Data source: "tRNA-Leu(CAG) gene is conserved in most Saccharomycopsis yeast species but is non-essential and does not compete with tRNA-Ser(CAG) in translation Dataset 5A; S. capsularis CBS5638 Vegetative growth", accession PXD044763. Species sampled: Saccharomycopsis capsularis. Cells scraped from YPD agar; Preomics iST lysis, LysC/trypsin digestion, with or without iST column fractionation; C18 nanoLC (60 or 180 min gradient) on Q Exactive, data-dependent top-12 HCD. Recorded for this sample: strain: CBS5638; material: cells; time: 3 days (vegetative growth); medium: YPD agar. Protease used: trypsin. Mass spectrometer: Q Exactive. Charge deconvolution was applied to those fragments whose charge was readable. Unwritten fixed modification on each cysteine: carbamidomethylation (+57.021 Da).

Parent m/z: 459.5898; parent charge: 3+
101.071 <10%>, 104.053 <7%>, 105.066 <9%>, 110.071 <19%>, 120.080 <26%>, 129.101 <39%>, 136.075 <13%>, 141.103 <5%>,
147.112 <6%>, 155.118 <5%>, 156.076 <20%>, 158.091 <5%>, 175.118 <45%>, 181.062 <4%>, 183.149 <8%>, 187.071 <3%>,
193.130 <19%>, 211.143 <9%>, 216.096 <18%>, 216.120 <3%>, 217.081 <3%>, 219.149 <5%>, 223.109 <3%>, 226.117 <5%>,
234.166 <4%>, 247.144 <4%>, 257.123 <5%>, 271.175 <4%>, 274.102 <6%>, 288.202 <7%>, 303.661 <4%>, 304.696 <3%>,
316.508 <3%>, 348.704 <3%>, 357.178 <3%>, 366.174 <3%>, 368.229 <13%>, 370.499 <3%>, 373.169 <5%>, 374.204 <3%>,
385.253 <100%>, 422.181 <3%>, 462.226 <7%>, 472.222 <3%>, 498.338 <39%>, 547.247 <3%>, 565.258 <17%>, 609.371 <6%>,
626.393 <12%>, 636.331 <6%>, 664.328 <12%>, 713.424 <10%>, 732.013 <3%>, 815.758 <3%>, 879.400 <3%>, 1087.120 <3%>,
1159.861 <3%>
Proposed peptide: KYSEGVSQLPLR, 0.99
Modified residues: none
Mass error: +1.2 ppm
Source protein: Bifunctional phosphoribosylaminoimidazolecarboxamide formyltransferase/IMP cyclohydrolase (DASC09_018750, A0AAV5QJJ6)
Position in protein: 193-204
Matched peaks:
101.071 <10%> <Q immonium>, 104.053 <7%> <?>, 105.066 <9%> <?>, 110.071 <19%> <?>, 120.080 <26%> <?>, 129.101 <39%> <?>, 136.075 <13%> <Y immonium>, 141.103 <5%> <?>,
147.112 <6%> <?>, 155.118 <5%> <?>, 156.076 <20%> <?>, 158.091 <5%> <y1-NH3>, 175.118 <45%> <y1>, 181.062 <4%> <?>, 183.149 <8%> <internal LP-CO>, 187.071 <3%> <internal EG>,
193.130 <19%> <y3 2+>, 211.143 <9%> <internal LP>, 216.096 <18%> <internal SQ>, 216.120 <3%> <?>, 217.081 <3%> <internal SE>, 219.149 <5%> <?>, 223.109 <3%> <?>, 226.117 <5%> <?>,
234.166 <4%> <?>, 247.144 <4%> <?>, 257.123 <5%> <?>, 271.175 <4%> <y2-NH3>, 274.102 <6%> <internal SEG>, 288.202 <7%> <y2>, 303.661 <4%> <?>, 304.696 <3%> <?>,
316.508 <3%> <?>, 348.704 <3%> <y6-NH3 2+>, 357.178 <3%> <?>, 366.174 <3%> <?>, 368.229 <13%> <y3-NH3>, 370.499 <3%> <?>, 373.169 <5%> <internal SEGV>, 374.204 <3%> <?>,
385.253 <100%> <y3>, 422.181 <3%> <?>, 462.226 <7%> <?>, 472.222 <3%> <?>, 498.338 <39%> <y4>, 547.247 <3%> <b5-H2O>, 565.258 <17%> <b5>, 609.371 <6%> <y5-NH3>,
626.393 <12%> <y5>, 636.331 <6%> <a6>, 664.328 <12%> <b6>, 713.424 <10%> <y6>, 732.013 <3%> <?>, 815.758 <3%> <?>, 879.400 <3%> <?>, 1087.120 <3%> <?>,
1159.861 <3%> <?>